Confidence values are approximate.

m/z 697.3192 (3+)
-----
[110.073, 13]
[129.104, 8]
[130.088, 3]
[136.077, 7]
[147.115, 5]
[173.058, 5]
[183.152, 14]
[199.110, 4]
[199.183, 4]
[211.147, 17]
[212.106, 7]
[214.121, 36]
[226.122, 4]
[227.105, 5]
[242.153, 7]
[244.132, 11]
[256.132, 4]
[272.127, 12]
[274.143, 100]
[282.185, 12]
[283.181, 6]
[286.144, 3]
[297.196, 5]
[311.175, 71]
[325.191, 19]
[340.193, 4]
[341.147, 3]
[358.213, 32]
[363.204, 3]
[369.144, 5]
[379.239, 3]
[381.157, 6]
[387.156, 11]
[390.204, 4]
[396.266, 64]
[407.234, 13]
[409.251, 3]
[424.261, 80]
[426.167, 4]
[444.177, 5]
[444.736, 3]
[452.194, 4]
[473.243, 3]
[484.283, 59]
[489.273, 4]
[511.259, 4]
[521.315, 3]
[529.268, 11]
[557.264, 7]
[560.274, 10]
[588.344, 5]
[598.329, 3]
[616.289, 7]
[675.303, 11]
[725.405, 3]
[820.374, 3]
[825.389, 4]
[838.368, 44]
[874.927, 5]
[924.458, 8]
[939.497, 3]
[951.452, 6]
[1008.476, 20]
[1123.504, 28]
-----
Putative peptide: DQHALEDYDDYHVVNEK (prob. 0.90)
PTMs: none
Elemental formula: C90H128N24O34
Mass error: +15.9 ppm
Labelled peaks:
110.073 → immonium H
129.104 → y1-H2O
130.088 → y1-NH3
136.077 → immonium Y
147.115 → y1
363.204 → y6++
381.157 → b3
390.204 → y3
444.736 → y7++
452.194 → b4
489.273 → y4
588.344 → y5
616.289 → y15+++
725.405 → y6

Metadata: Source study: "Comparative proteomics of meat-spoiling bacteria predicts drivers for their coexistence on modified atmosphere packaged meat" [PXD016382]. Conditions of this sample: material: bacterial cells; medium: meat simulation medium; time: exponential growth phase. Peptides were generated by digestion with trypsin. Instrument: Q Exactive HF-X; fragmentation: HCD.